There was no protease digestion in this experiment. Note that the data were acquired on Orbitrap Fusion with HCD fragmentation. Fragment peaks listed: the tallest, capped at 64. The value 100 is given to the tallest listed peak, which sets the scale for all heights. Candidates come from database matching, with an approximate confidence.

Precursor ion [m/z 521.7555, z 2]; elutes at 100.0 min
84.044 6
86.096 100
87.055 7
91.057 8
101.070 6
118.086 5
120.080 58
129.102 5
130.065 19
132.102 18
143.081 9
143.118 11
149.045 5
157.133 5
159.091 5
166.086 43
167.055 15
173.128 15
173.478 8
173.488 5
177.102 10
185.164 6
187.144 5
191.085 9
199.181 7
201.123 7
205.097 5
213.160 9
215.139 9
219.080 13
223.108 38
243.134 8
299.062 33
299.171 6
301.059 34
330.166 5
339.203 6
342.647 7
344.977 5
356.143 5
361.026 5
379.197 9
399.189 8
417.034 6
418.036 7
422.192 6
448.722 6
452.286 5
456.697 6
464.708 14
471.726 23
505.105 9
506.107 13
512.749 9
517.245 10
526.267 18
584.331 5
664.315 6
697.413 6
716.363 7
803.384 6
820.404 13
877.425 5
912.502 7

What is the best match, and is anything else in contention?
{"SMIGQFGVGF": "99%"}

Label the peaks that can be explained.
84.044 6 immonium Q-NH3
86.096 100 immonium L/I
87.055 7 none
91.057 8 none
101.070 6 immonium Q
118.086 5 none
120.080 58 immonium F
129.102 5 none
130.065 19 none
132.102 18 none
143.081 9 none
143.118 11 none
149.045 5 none
157.133 5 none
159.091 5 none
166.086 43 y1
167.055 15 none
173.128 15 none
173.478 8 none
173.488 5 none
177.102 10 none
185.164 6 none
187.144 5 none
191.085 9 a2
199.181 7 none
201.123 7 none
205.097 5 y2-H2O
213.160 9 none
215.139 9 none
219.080 13 b2
223.108 38 y2
243.134 8 none
299.062 33 none
299.171 6 int(IGQ)
301.059 34 none
330.166 5 none
339.203 6 none
342.647 7 none
344.977 5 none
356.143 5 none
361.026 5 none
379.197 9 y4
399.189 8 none
417.034 6 none
418.036 7 none
422.192 6 none
448.722 6 none
452.286 5 none
456.697 6 none
464.708 14 none
471.726 23 none
505.105 9 none
506.107 13 none
512.749 9 precursor-H2O²⁺
517.245 10 b5
526.267 18 y5
584.331 5 none
664.315 6 b6
697.413 6 none
716.363 7 none
803.384 6 b8-NH3
820.404 13 b8
877.425 5 b9
912.502 7 none

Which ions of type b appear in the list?
b2, b5, b6, b8 and b9.